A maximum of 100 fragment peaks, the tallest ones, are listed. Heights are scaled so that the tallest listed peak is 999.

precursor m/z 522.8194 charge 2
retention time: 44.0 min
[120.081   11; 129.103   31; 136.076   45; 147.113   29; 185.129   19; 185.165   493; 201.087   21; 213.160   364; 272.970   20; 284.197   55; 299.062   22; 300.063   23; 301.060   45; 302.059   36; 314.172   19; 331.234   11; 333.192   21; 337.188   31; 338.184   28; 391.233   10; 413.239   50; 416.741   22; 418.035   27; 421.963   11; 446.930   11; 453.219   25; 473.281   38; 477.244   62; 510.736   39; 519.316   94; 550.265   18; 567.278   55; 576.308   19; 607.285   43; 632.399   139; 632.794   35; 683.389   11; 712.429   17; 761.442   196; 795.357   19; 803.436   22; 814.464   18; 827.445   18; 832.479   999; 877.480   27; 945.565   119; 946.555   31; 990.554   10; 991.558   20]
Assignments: 129.103 (y1-H2O); 147.113 (y1); 185.129 (int. LA); 185.165 (a2); 201.087 (int. AE); 213.160 (b2); 284.197 (b3); 314.172 (int. LAE); 331.234 (y3); 413.239 (b4); 416.741 (y8^2+); 473.281 (y9^2+); 519.316 (y5); 632.399 (y6); 761.442 (y7); 814.464 (y8-H2O); 832.479 (y8); 945.565 (y9)
Putative IDs:
#1 VLAEISTLAK (prob. 0.99)
Modified residues: none
Monoisotopic mass: 1043.6227 Da
Precursor error: +1.5 ppm
Matched intensity: 77%
Backbone bonds with an ion: 7 of 9
Protein: COMM domain-containing protein 4 (COMMD4, Q9H0A8)
Species: Homo sapiens
Measured neutral mass: 1043.624 Da
Residues whose order the peaks leave open: S6-T7, L8-A9

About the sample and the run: Material from Homo sapiens was analysed. MS/MS fragmentation: HCD.